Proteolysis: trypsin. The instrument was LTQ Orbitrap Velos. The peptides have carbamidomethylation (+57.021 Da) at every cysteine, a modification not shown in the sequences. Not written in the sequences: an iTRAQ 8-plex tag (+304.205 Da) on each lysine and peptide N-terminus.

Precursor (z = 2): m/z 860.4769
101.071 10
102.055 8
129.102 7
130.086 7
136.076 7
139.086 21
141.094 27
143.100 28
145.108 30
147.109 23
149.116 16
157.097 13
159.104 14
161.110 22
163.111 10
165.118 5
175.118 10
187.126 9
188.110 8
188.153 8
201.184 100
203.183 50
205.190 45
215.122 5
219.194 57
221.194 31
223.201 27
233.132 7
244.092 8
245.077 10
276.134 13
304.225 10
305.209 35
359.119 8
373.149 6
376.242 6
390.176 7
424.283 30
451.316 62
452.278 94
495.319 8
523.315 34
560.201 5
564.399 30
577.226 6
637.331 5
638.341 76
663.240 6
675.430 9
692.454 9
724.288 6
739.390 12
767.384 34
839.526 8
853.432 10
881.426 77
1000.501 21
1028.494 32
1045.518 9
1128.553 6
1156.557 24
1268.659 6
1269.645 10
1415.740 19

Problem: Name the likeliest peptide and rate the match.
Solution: FADENFQLK (confidence 99%)

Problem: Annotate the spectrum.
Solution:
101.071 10 imm. Q
102.055 8 imm. E
129.102 7 ?
130.086 7 ?
136.076 7 ?
139.086 21 ?
141.094 27 ?
143.100 28 ?
145.108 30 ?
147.109 23 ?
149.116 16 ?
157.097 13 ?
159.104 14 ?
161.110 22 ?
163.111 10 ?
165.118 5 ?
175.118 10 ?
187.126 9 ?
188.110 8 ?
188.153 8 ?
201.184 100 ?
203.183 50 ?
205.190 45 ?
215.122 5 ?
219.194 57 ?
221.194 31 ?
223.201 27 ?
233.132 7 ?
244.092 8 int. EN
245.077 10 int. DE
276.134 13 int. FQ
304.225 10 ?
305.209 35 cleaved tag
359.119 8 int. DEN
373.149 6 ?
376.242 6 ?
390.176 7 int. NFQ
424.283 30 a1
451.316 62 y1
452.278 94 b1
495.319 8 a2
523.315 34 b2
560.201 5 ?
564.399 30 y2
577.226 6 ?
637.331 5 ?
638.341 76 b3
663.240 6 ?
675.430 9 y3-NH3
692.454 9 y3
724.288 6 ?
739.390 12 a4
767.384 34 b4
839.526 8 y4
853.432 10 a5
881.426 77 b5
1000.501 21 a6
1028.494 32 b6
1045.518 9 ?
1128.553 6 a7
1156.557 24 b7
1268.659 6 ?
1269.645 10 b8
1415.740 19 ?

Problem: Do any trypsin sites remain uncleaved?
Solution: There are none.

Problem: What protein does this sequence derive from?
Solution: Peptidyl-prolyl cis-trans isomerase (PTTT1_LOCUS1991, A0A8J9SMB7), residues 18 to 26.

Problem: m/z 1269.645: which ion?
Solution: The peak at m/z 1269.645 is the ion b8, which here means the first 8 residues (FADENFQL), charge 1+.

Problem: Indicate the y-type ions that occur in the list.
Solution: y1, y2, y3 and y4.